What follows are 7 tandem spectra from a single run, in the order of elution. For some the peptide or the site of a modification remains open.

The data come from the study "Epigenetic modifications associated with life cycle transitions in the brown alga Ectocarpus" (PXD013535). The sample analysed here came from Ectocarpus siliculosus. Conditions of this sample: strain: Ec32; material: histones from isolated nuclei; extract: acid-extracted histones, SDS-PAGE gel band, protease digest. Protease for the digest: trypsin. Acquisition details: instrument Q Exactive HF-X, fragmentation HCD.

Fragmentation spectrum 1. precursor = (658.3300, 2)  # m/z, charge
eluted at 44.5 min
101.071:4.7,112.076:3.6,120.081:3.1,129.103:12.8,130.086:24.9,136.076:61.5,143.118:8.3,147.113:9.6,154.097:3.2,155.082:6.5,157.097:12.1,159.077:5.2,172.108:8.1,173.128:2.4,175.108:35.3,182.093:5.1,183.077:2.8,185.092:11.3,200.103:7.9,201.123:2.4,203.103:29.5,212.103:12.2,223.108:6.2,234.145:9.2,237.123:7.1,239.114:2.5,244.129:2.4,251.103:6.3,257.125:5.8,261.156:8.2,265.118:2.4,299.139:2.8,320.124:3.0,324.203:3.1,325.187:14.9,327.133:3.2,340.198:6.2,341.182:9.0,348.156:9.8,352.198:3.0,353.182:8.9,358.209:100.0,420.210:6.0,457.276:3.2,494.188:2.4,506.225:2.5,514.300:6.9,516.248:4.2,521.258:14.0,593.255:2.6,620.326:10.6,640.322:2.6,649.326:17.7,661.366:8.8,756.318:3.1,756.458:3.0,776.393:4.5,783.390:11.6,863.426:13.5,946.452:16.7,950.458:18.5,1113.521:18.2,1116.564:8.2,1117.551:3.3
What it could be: {"QAGIYYVTGESK": 0.99}
Mods: none | Explained intensity: 38% | Bond coverage: 9 of 11 | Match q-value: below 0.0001 | Source protein: Heat shock protein 90 (HSP2, D7FJU9)
Assigned peaks:
101.071:4.7 <a1>,112.076:3.6 <n/a>,120.081:3.1 <n/a>,129.103:12.8 <y1-H2O>,130.086:24.9 <y1-NH3>,136.076:61.5 <Imm-Y>,143.118:8.3 <n/a>,147.113:9.6 <y1>,154.097:3.2 <n/a>,155.082:6.5 <n/a>,157.097:12.1 <n/a>,159.077:5.2 <n/a>,172.108:8.1 <a2>,173.128:2.4 <n/a>,175.108:35.3 <n/a>,182.093:5.1 <b2-H2O>,183.077:2.8 <b2-NH3>,185.092:11.3 <n/a>,200.103:7.9 <b2>,201.123:2.4 <n/a>,203.103:29.5 <n/a>,212.103:12.2 <n/a>,223.108:6.2 <n/a>,234.145:9.2 <y2>,237.123:7.1 <n/a>,239.114:2.5 <b3-H2O>,244.129:2.4 <n/a>,251.103:6.3 <n/a>,257.125:5.8 <b3>,261.156:8.2 <n/a>,265.118:2.4 <n/a>,299.139:2.8 <n/a>,320.124:3.0 <n/a>,324.203:3.1 <n/a>,325.187:14.9 <n/a>,327.133:3.2 <n/a>,340.198:6.2 <n/a>,341.182:9.0 <n/a>,348.156:9.8 <n/a>,352.198:3.0 <b4-H2O>,353.182:8.9 <b4-NH3>,358.209:100.0 <n/a>,420.210:6.0 <y4>,457.276:3.2 <n/a>,494.188:2.4 <n/a>,506.225:2.5 <n/a>,514.300:6.9 <n/a>,516.248:4.2 <b5-NH3>,521.258:14.0 <y5>,593.255:2.6 <n/a>,620.326:10.6 <y6>,640.322:2.6 <n/a>,649.326:17.7 <p-H2O 2+>,661.366:8.8 <n/a>,756.318:3.1 <n/a>,756.458:3.0 <n/a>,776.393:4.5 <n/a>,783.390:11.6 <y7>,863.426:13.5 <n/a>,946.452:16.7 <y8>,950.458:18.5 <n/a>,1113.521:18.2 <n/a>,1116.564:8.2 <y10>,1117.551:3.3 <n/a>

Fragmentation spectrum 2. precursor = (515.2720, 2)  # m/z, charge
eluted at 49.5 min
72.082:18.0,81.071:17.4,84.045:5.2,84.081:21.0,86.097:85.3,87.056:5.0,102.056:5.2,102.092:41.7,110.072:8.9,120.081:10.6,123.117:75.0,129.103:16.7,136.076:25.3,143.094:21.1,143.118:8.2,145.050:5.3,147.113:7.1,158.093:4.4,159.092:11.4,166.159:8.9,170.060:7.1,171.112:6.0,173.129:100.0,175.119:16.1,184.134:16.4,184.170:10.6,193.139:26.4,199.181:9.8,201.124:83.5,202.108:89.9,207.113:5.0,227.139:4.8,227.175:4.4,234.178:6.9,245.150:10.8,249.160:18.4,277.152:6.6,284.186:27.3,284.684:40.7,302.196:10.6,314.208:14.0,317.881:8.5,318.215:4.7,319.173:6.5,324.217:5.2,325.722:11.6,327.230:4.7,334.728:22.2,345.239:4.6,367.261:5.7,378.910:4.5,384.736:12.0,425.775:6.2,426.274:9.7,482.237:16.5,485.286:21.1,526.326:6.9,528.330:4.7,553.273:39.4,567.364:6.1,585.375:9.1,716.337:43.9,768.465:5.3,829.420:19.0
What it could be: {"SLLYAYSGR": 0.99}
Mods: none | Explained intensity: 38% | Bond coverage: 6 of 8 | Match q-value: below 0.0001 | Source protein: Large ribosomal subunit protein bL20c (rpl20, D1J766)
Assigned peaks:
72.082:18.0 <n/a>,81.071:17.4 <n/a>,84.045:5.2 <n/a>,84.081:21.0 <n/a>,86.097:85.3 <Imm-L/I>,87.056:5.0 <n/a>,102.056:5.2 <n/a>,102.092:41.7 <n/a>,110.072:8.9 <n/a>,120.081:10.6 <n/a>,123.117:75.0 <n/a>,129.103:16.7 <n/a>,136.076:25.3 <Imm-Y>,143.094:21.1 <n/a>,143.118:8.2 <n/a>,145.050:5.3 <n/a>,147.113:7.1 <n/a>,158.093:4.4 <y1-NH3>,159.092:11.4 <n/a>,166.159:8.9 <n/a>,170.060:7.1 <n/a>,171.112:6.0 <n/a>,173.129:100.0 <a2>,175.119:16.1 <y1>,184.134:16.4 <n/a>,184.170:10.6 <n/a>,193.139:26.4 <n/a>,199.181:9.8 <n/a>,201.124:83.5 <b2>,202.108:89.9 <n/a>,207.113:5.0 <n/a>,227.139:4.8 <n/a>,227.175:4.4 <n/a>,234.178:6.9 <n/a>,245.150:10.8 <n/a>,249.160:18.4 <n/a>,277.152:6.6 <n/a>,284.186:27.3 <n/a>,284.684:40.7 <n/a>,302.196:10.6 <n/a>,314.208:14.0 <b3>,317.881:8.5 <n/a>,318.215:4.7 <n/a>,319.173:6.5 <y3>,324.217:5.2 <n/a>,325.722:11.6 <n/a>,327.230:4.7 <n/a>,334.728:22.2 <n/a>,345.239:4.6 <n/a>,367.261:5.7 <n/a>,378.910:4.5 <n/a>,384.736:12.0 <n/a>,425.775:6.2 <n/a>,426.274:9.7 <n/a>,482.237:16.5 <y4>,485.286:21.1 <n/a>,526.326:6.9 <n/a>,528.330:4.7 <n/a>,553.273:39.4 <y5>,567.364:6.1 <n/a>,585.375:9.1 <n/a>,716.337:43.9 <y6>,768.465:5.3 <n/a>,829.420:19.0 <y7>

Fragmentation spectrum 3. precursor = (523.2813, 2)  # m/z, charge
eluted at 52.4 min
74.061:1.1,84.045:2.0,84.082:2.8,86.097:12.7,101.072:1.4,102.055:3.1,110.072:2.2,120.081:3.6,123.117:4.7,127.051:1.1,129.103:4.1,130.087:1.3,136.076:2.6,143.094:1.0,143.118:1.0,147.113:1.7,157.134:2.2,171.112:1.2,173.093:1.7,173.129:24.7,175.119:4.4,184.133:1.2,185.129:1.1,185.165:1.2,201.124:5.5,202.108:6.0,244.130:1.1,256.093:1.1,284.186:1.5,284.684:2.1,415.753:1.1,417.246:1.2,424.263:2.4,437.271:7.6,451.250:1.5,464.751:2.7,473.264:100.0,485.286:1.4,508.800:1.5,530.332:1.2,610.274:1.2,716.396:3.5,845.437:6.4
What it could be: {"SIEGELLER": 0.99}
Mods: none | Explained intensity: 28% | Bond coverage: 5 of 8 | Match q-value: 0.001 | Source protein: Protein MAK16 homolog (Esi_0013_0038, D8LE67)
Assigned peaks:
74.061:1.1 <n/a>,84.045:2.0 <Imm-E-H2O>,84.082:2.8 <n/a>,86.097:12.7 <Imm-L/I>,101.072:1.4 <n/a>,102.055:3.1 <Imm-E>,110.072:2.2 <n/a>,120.081:3.6 <n/a>,123.117:4.7 <n/a>,127.051:1.1 <n/a>,129.103:4.1 <n/a>,130.087:1.3 <n/a>,136.076:2.6 <n/a>,143.094:1.0 <n/a>,143.118:1.0 <n/a>,147.113:1.7 <n/a>,157.134:2.2 <n/a>,171.112:1.2 <n/a>,173.093:1.7 <n/a>,173.129:24.7 <a2>,175.119:4.4 <y1>,184.133:1.2 <n/a>,185.129:1.1 <n/a>,185.165:1.2 <n/a>,201.124:5.5 <b2>,202.108:6.0 <n/a>,244.130:1.1 <n/a>,256.093:1.1 <n/a>,284.186:1.5 <n/a>,284.684:2.1 <n/a>,415.753:1.1 <n/a>,417.246:1.2 <y3>,424.263:2.4 <n/a>,437.271:7.6 <n/a>,451.250:1.5 <n/a>,464.751:2.7 <n/a>,473.264:100.0 <n/a>,485.286:1.4 <n/a>,508.800:1.5 <n/a>,530.332:1.2 <y4>,610.274:1.2 <n/a>,716.396:3.5 <y6>,845.437:6.4 <y7>

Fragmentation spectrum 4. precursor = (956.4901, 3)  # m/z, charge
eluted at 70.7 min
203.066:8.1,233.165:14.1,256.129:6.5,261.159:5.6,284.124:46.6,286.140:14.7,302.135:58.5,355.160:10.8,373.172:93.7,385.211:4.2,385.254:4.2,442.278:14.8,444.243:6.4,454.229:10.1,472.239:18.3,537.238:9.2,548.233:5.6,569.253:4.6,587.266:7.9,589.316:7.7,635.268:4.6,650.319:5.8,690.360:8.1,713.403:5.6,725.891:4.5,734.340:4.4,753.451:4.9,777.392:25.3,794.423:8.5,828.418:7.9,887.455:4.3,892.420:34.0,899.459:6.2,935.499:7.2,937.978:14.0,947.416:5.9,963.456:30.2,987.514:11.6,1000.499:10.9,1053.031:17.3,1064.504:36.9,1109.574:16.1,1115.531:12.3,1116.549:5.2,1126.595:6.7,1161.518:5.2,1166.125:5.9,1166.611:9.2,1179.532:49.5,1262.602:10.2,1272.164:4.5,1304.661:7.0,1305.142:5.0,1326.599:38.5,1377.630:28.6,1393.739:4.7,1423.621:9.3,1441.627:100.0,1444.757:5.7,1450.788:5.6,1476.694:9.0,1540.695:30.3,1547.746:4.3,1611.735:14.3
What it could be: {"FIEM(ox)ILMVTADHGPAVSGAHNTIVTAR": 0.90}
Mods: oxidation on M4 | Explained intensity: 14% | Bond coverage: 11 of 26 | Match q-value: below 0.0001 | Source protein: ATP-citrate synthase (Esi_0175_0014, D7FN48)
Assigned peaks:
203.066:8.1 <n/a>,233.165:14.1 <a2>,256.129:6.5 <n/a>,261.159:5.6 <b2>,284.124:46.6 <n/a>,286.140:14.7 <n/a>,302.135:58.5 <n/a>,355.160:10.8 <n/a>,373.172:93.7 <n/a>,385.211:4.2 <n/a>,385.254:4.2 <n/a>,442.278:14.8 <n/a>,444.243:6.4 <n/a>,454.229:10.1 <n/a>,472.239:18.3 <n/a>,537.238:9.2 <b4>,548.233:5.6 <n/a>,569.253:4.6 <n/a>,587.266:7.9 <n/a>,589.316:7.7 <n/a>,635.268:4.6 <n/a>,650.319:5.8 <b5>,690.360:8.1 <n/a>,713.403:5.6 <n/a>,725.891:4.5 <y15 2+>,734.340:4.4 <n/a>,753.451:4.9 <n/a>,777.392:25.3 <n/a>,794.423:8.5 <y16 2+>,828.418:7.9 <n/a>,887.455:4.3 <y18 2+>,892.420:34.0 <n/a>,899.459:6.2 <n/a>,935.499:7.2 <n/a>,937.978:14.0 <y19 2+>,947.416:5.9 <n/a>,963.456:30.2 <n/a>,987.514:11.6 <y20 2+>,1000.499:10.9 <n/a>,1053.031:17.3 <y21 2+>,1064.504:36.9 <n/a>,1109.574:16.1 <y22 2+>,1115.531:12.3 <n/a>,1116.549:5.2 <n/a>,1126.595:6.7 <y11>,1161.518:5.2 <n/a>,1166.125:5.9 <y23 2+>,1166.611:9.2 <n/a>,1179.532:49.5 <n/a>,1262.602:10.2 <b11-H2O>,1272.164:4.5 <n/a>,1304.661:7.0 <n/a>,1305.142:5.0 <n/a>,1326.599:38.5 <n/a>,1377.630:28.6 <n/a>,1393.739:4.7 <y14>,1423.621:9.3 <n/a>,1441.627:100.0 <n/a>,1444.757:5.7 <n/a>,1450.788:5.6 <y15>,1476.694:9.0 <n/a>,1540.695:30.3 <n/a>,1547.746:4.3 <n/a>,1611.735:14.3 <n/a>
Apparently also in the isolation window: DSVAVDFDTADSTM(ox)GPLR, charge 2, m/z 956.93; its peaks: b2 = 203.066, b3 = 302.135, b4 = 373.172, y3 = 385.254, y4 = 442.278, b5 = 472.239, b6 = 587.266, y5 = 589.316, y6 = 690.360, b7 = 734.340, y7 = 777.392, y8 = 892.420, y9 = 963.456, y10 = 1064.504, y11 = 1179.532, y12 = 1326.599, y13 = 1441.627, y14 = 1540.695, y15 = 1611.735

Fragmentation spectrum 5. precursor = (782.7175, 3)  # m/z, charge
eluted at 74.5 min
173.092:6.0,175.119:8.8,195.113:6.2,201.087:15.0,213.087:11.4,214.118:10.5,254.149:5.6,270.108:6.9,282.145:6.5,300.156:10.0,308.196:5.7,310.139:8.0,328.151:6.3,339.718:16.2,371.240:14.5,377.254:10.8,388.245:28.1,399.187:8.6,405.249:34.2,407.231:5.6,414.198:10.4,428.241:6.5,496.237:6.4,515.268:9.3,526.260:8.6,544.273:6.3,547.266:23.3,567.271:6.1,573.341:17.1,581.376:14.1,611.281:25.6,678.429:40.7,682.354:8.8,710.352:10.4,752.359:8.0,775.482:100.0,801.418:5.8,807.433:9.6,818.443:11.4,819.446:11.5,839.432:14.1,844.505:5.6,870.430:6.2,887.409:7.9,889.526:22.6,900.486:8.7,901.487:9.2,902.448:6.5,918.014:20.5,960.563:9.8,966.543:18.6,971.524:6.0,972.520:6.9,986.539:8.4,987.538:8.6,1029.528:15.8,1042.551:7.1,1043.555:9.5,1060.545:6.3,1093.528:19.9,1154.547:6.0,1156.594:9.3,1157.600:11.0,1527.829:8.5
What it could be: {"LGTGSQPPFGPDVPDEM(ox)VVM(ox)LK": 0.60}
Assigned peaks:
173.092:6.0 <n/a>,175.119:8.8 <n/a>,195.113:6.2 <n/a>,201.087:15.0 <n/a>,213.087:11.4 <n/a>,214.118:10.5 <n/a>,254.149:5.6 <b3-H2O>,270.108:6.9 <n/a>,282.145:6.5 <n/a>,300.156:10.0 <n/a>,308.196:5.7 <n/a>,310.139:8.0 <n/a>,328.151:6.3 <n/a>,339.718:16.2 <n/a>,371.240:14.5 <n/a>,377.254:10.8 <n/a>,388.245:28.1 <n/a>,399.187:8.6 <n/a>,405.249:34.2 <n/a>,407.231:5.6 <y3>,414.198:10.4 <n/a>,428.241:6.5 <n/a>,496.237:6.4 <n/a>,515.268:9.3 <y9-CH4SO 2+>,526.260:8.6 <b6-H2O>,544.273:6.3 <b6>,547.266:23.3 <y9 2+>,567.271:6.1 <n/a>,573.341:17.1 <n/a>,581.376:14.1 <n/a>,611.281:25.6 <n/a>,678.429:40.7 <n/a>,682.354:8.8 <n/a>,710.352:10.4 <n/a>,752.359:8.0 <n/a>,775.482:100.0 <n/a>,801.418:5.8 <n/a>,807.433:9.6 <n/a>,818.443:11.4 <n/a>,819.446:11.5 <n/a>,839.432:14.1 <n/a>,844.505:5.6 <n/a>,870.430:6.2 <n/a>,887.409:7.9 <n/a>,889.526:22.6 <n/a>,900.486:8.7 <n/a>,901.487:9.2 <n/a>,902.448:6.5 <n/a>,918.014:20.5 <n/a>,960.563:9.8 <n/a>,966.543:18.6 <n/a>,971.524:6.0 <n/a>,972.520:6.9 <n/a>,986.539:8.4 <n/a>,987.538:8.6 <n/a>,1029.528:15.8 <y9-CH4SO>,1042.551:7.1 <n/a>,1043.555:9.5 <n/a>,1060.545:6.3 <n/a>,1093.528:19.9 <y9>,1154.547:6.0 <b12>,1156.594:9.3 <n/a>,1157.600:11.0 <n/a>,1527.829:8.5 <n/a>
Apparently also in the isolation window: EAVNPPPIPAPTEAANPPPIPVR, charge 3, m/z 782.09; its peaks: y1 = 175.119, b2 = 201.087, b3 = 300.156, y3 = 371.240, b4 = 414.198, y5 = 581.376, y6 = 678.429, y7 = 775.482, b8 = 818.443, y8 = 889.526, y9 = 960.563

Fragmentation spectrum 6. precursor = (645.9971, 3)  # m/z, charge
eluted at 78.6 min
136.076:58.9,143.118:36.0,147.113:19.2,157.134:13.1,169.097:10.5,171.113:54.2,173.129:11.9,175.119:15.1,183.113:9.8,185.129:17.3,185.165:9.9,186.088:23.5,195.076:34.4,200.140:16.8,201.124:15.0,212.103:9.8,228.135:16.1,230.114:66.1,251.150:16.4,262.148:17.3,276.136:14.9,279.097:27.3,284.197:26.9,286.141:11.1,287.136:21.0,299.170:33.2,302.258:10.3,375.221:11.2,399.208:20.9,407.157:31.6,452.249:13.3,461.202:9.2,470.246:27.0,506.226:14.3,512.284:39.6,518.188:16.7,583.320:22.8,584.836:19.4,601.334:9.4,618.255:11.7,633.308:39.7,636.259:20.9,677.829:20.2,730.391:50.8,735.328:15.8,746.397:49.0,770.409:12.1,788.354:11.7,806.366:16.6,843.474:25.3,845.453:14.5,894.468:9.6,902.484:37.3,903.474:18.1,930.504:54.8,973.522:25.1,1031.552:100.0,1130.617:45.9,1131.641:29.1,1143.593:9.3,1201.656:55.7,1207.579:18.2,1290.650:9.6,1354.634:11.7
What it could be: {"TQGAYDVAVTSLFAHLDK": 0.99}
Mods: none | Explained intensity: 52% | Bond coverage: 13 of 17 | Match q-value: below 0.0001 | Source protein: Glutathione S-transferase (GST, D7FPZ8)
Assigned peaks:
136.076:58.9 <Imm-Y>,143.118:36.0 <n/a>,147.113:19.2 <y1>,157.134:13.1 <n/a>,169.097:10.5 <n/a>,171.113:54.2 <n/a>,173.129:11.9 <int. VT-CO>,175.119:15.1 <n/a>,183.113:9.8 <int. VT-H2O>,185.129:17.3 <n/a>,185.165:9.9 <n/a>,186.088:23.5 <int. QG>,195.076:34.4 <n/a>,200.140:16.8 <n/a>,201.124:15.0 <int. VT>,212.103:9.8 <b2-H2O>,228.135:16.1 <n/a>,230.114:66.1 <b2>,251.150:16.4 <int. HL>,262.148:17.3 <n/a>,276.136:14.9 <n/a>,279.097:27.3 <int. YD>,284.197:26.9 <n/a>,286.141:11.1 <int. DVA>,287.136:21.0 <b3>,299.170:33.2 <n/a>,302.258:10.3 <n/a>,375.221:11.2 <y3>,399.208:20.9 <n/a>,407.157:31.6 <int. GAYD>,452.249:13.3 <n/a>,461.202:9.2 <n/a>,470.246:27.0 <n/a>,506.226:14.3 <n/a>,512.284:39.6 <y4>,518.188:16.7 <n/a>,583.320:22.8 <y5>,584.836:19.4 <n/a>,601.334:9.4 <y11 2+>,618.255:11.7 <b6-H2O>,633.308:39.7 <n/a>,636.259:20.9 <b6>,677.829:20.2 <n/a>,730.391:50.8 <y6>,735.328:15.8 <b7>,746.397:49.0 <n/a>,770.409:12.1 <n/a>,788.354:11.7 <b8-H2O>,806.366:16.6 <b8>,843.474:25.3 <y7>,845.453:14.5 <n/a>,894.468:9.6 <n/a>,902.484:37.3 <n/a>,903.474:18.1 <n/a>,930.504:54.8 <y8>,973.522:25.1 <n/a>,1031.552:100.0 <y9>,1130.617:45.9 <y10>,1131.641:29.1 <n/a>,1143.593:9.3 <n/a>,1201.656:55.7 <y11>,1207.579:18.2 <n/a>,1290.650:9.6 <n/a>,1354.634:11.7 <n/a>
Apparently also in the isolation window: VALANIFSM(ox)AGVLYAHSR, charge 3, m/z 646.01; its peaks: b2 = 171.113, y1 = 175.119, y2 = 262.148, b3 = 284.197, y3 = 399.208, y4 = 470.246, y5 = 633.308, y6 = 746.397, y8 = 902.484, y9 = 973.522

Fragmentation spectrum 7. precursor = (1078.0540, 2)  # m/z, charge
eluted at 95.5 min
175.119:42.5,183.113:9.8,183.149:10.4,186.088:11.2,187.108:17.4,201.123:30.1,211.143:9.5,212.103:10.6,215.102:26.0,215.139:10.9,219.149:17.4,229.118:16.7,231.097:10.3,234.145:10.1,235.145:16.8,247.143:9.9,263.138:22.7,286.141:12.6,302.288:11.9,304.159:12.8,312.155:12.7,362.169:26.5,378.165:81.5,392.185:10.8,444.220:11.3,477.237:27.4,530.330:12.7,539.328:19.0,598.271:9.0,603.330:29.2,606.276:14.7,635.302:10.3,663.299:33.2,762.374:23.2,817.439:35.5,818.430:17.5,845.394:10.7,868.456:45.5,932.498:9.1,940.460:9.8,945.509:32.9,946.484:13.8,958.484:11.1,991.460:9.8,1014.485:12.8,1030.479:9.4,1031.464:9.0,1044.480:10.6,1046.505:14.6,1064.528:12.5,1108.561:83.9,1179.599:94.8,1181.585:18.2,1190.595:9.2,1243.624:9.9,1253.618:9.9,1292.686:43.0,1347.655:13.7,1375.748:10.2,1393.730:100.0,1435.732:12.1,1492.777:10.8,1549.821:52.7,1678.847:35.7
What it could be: {"DVYVEGVTLAYQGTELLER": 0.99}
Mods: none | Explained intensity: 67% | Bond coverage: 14 of 18 | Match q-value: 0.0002 | Source protein: ABC transporter domain-containing protein (Esi_0042_0065, D7G0X5)
Assigned peaks:
175.119:42.5 <y1>,183.113:9.8 <int. VT-H2O>,183.149:10.4 <n/a>,186.088:11.2 <int. QG>,187.108:17.4 <a2>,201.123:30.1 <int. VT>,211.143:9.5 <n/a>,212.103:10.6 <n/a>,215.102:26.0 <b2>,215.139:10.9 <int. TL>,219.149:17.4 <n/a>,229.118:16.7 <int. VE>,231.097:10.3 <int. TE>,234.145:10.1 <n/a>,235.145:16.8 <int. VY-CO>,247.143:9.9 <n/a>,263.138:22.7 <int. VY>,286.141:12.6 <int. VEG>,302.288:11.9 <n/a>,304.159:12.8 <y2>,312.155:12.7 <n/a>,362.169:26.5 <n/a>,378.165:81.5 <b3>,392.185:10.8 <n/a>,444.220:11.3 <n/a>,477.237:27.4 <b4>,530.330:12.7 <y4>,539.328:19.0 <n/a>,598.271:9.0 <n/a>,603.330:29.2 <n/a>,606.276:14.7 <b5>,635.302:10.3 <a6>,663.299:33.2 <b6>,762.374:23.2 <b7>,817.439:35.5 <y7>,818.430:17.5 <n/a>,845.394:10.7 <b8-H2O>,868.456:45.5 <n/a>,932.498:9.1 <n/a>,940.460:9.8 <n/a>,945.509:32.9 <y8>,946.484:13.8 <n/a>,958.484:11.1 <b9-H2O>,991.460:9.8 <n/a>,1014.485:12.8 <n/a>,1030.479:9.4 <n/a>,1031.464:9.0 <n/a>,1044.480:10.6 <n/a>,1046.505:14.6 <n/a>,1064.528:12.5 <n/a>,1108.561:83.9 <y9>,1179.599:94.8 <y10>,1181.585:18.2 <n/a>,1190.595:9.2 <n/a>,1243.624:9.9 <n/a>,1253.618:9.9 <n/a>,1292.686:43.0 <y11>,1347.655:13.7 <n/a>,1375.748:10.2 <n/a>,1393.730:100.0 <y12>,1435.732:12.1 <n/a>,1492.777:10.8 <n/a>,1549.821:52.7 <y14>,1678.847:35.7 <y15>